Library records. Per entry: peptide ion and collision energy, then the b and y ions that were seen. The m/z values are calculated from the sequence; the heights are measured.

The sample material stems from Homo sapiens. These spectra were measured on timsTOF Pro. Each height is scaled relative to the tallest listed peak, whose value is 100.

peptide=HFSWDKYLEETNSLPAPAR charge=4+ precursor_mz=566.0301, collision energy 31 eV
[256.153,76] [y5^2+],[285.135,96] [b2],[343.209,100] [y3],[372.167,39] [b3],[414.246,40] [y4],
[482.719,34] [b7^2+],[511.299,40] [y5],[539.261,31] [b8^2+],[558.246,27] [b4],[603.783,46] [b9^2+],
[624.383,41] [y6],[668.304,25] [b10^2+],[673.273,47] [b5],[711.415,19] [y7],[718.828,43] [b11^2+],
[775.849,32] [b12^2+],[801.368,28] [b6],[819.365,40] [b13^2+],[825.458,18] [y8],[964.431,12] [b7],
[1077.515,17] [b8],[1206.558,13] [b9]

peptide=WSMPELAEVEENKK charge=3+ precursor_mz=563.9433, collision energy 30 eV
[274.119,17] [b2],[275.208,57] [y2],[373.706,53] [y6^2+],[389.251,40] [y3],[405.159,28] [b3],
[473.746,23] [y8^2+],[502.212,15] [b4],[518.293,35] [y4],[631.254,36] [b5],[643.335,40] [y11^2+],
[647.336,100] [y5],[708.856,31] [y12^2+],[744.339,51] [b6],[746.404,49] [y6],[752.372,27] [y13^2+],
[875.447,33] [y7],[944.418,24] [b8],[946.484,14] [y8],[1059.568,9] [y9],[1188.611,26] [y10],
[1285.663,31] [y11]

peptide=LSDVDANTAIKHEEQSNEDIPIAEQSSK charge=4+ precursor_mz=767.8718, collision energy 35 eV
[316.150,40] [b3],[321.177,19] [y3],[415.219,31] [b4],[430.230,94] [y8^2+],[449.235,12] [y4],
[530.246,17] [b5],[578.278,23] [y5],[601.283,10] [b6],[649.315,100] [y6],[762.399,26] [y7],
[826.400,22] [b15^2+],[859.452,71] [y8],[869.916,17] [b16^2+],[887.411,16] [b9],[902.416,10] [y16^2+],
[926.937,31] [b17^2+],[972.536,9] [y9],[991.458,17] [b18^2+],[1000.495,19] [b10],[1034.993,16] [y18^2+],
[1048.972,24] [b19^2+],[1087.563,10] [y10],[1091.535,24] [y19^2+],[1105.514,9] [b20^2+],[1651.792,9] [b15]

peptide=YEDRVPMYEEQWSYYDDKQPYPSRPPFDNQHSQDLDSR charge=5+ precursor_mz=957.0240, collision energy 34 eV
[262.151,44] [y2],[293.113,54] [b2],[490.262,34] [y4],[527.737,41] [b8^2+],[564.241,16] [b4],
[600.274,39] [y10^2+],[656.779,41] [b10^2+],[663.310,30] [b5],[733.348,23] [y6],[813.848,62] [b12^2+],
[820.380,34] [y7],[957.438,100] [y8],[998.467,22] [y17^2+],[1054.466,32] [b8],[1077.941,15] [b16^2+],
[1183.509,36] [b9],[1192.554,52] [y20^2+],[1199.540,30] [y10],[1440.610,28] [b11]

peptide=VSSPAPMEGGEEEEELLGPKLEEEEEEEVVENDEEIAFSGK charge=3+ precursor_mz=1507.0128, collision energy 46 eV
[442.230,100] [b5],[509.272,30] [y5],[622.356,35] [y6],[799.365,55] [b8],[1337.622,74] [y12]

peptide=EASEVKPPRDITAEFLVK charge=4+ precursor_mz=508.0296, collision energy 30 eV
[246.181,47] [y2],[359.265,55] [y3],[417.162,100] [b4],[506.334,56] [y4],[596.340,58] [y10^2+],
[635.376,43] [y5],[644.325,86] [b6],[662.349,65] [b12^2+],[693.393,46] [y12^2+],[697.867,45] [b13^2+],
[706.413,65] [y6],[757.440,53] [y13^2+],[806.975,40] [y14^2+],[892.465,29] [b16^2+],[994.532,44] [b9],
[1191.673,20] [y10]